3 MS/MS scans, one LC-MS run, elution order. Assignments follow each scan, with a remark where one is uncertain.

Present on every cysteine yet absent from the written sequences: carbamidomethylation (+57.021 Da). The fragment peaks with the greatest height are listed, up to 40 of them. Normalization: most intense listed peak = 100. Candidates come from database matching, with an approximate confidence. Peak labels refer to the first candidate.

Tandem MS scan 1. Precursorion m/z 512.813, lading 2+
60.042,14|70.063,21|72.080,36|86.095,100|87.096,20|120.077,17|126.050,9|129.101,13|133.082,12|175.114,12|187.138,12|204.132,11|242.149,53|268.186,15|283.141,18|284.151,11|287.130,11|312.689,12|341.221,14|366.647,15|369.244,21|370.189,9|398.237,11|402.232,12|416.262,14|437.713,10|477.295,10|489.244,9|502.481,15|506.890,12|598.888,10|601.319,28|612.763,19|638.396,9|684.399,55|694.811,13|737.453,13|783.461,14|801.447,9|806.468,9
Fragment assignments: y2 +GK = 204.132; y7 = 684.399; y8 +V = 783.461; y10 2+ +GI = 477.295; b3 +AGI = 242.149; b4 +V = 341.221; b5 +G = 398.237; y1-H2O = 129.101; immonium P = 70.063; immonium V = 72.080; immonium L/I = 86.095
Proposed peptide: AGIVGLPNVGK
Assignment confidence: 70%

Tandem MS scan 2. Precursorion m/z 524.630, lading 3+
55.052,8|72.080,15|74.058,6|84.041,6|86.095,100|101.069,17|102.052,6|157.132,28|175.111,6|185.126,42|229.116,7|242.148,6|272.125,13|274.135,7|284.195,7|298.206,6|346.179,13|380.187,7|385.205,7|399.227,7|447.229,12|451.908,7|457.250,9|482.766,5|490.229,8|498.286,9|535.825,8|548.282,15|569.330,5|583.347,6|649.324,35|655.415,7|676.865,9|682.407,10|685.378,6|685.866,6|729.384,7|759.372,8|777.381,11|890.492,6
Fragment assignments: y3 +GNR = 346.179; y4 +T = 447.229; y5 +T = 548.282; y6 +T = 649.324; y7 +Q = 777.381; b2 +AL = 185.126; b6 = 569.330; b7 +L = 682.407; y7-H2O = 759.372; y7-H2O 2+ = 380.187; y13-H2O 2+ = 685.378; y13-NH3 2+ = 685.866; a2 = 157.132; LD internal = 229.116; IQ internal = 242.148; DVG internal = 272.125; GLI internal = 284.195; LDVG internal = 385.205; immonium V = 72.080; immonium L/I = 86.095
Proposed peptide: ALLDVGLIQTTTGNR
Assignment confidence: 99%

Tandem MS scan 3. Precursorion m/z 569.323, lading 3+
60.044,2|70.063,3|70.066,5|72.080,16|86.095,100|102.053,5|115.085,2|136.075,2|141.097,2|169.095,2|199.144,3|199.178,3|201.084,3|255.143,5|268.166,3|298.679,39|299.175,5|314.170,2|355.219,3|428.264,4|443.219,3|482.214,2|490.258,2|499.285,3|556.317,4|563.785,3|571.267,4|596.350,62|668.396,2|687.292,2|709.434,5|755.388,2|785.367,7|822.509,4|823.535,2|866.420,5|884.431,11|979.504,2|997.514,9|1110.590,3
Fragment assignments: y4 = 428.264; y6 +PA = 596.350; y6 2+ = 298.679; y7 +I = 709.434; y7 2+ = 355.219; y8 +I = 822.509; b2 +EA = 201.084; b3 +L = 314.170; b4 +E = 443.219; b6 +GA = 571.267; b8 +DV = 785.367; b9 +V = 884.431; b10 +I = 997.514; b11 +I = 1110.590; y2-NH3 = 255.143; b9-H2O = 866.420; b10-H2O = 979.504; a1 = 102.053; PA internal = 169.095; VV internal = 199.144; immonium P = 70.066; immonium V = 72.080; immonium L/I = 86.095
Proposed peptide: EALEGADVVIIPAGVPR
Assignment confidence: 99%

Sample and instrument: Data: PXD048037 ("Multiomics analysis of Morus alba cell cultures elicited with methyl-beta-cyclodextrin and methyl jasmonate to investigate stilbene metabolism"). Sample from Morus alba. Conditions of this sample: material: suspension culture cells; extract: total protein, phenol extraction, tryptic digest. Digestion: trypsin. Instrument: 6550 iFunnel Q-TOF LC/MS, CID.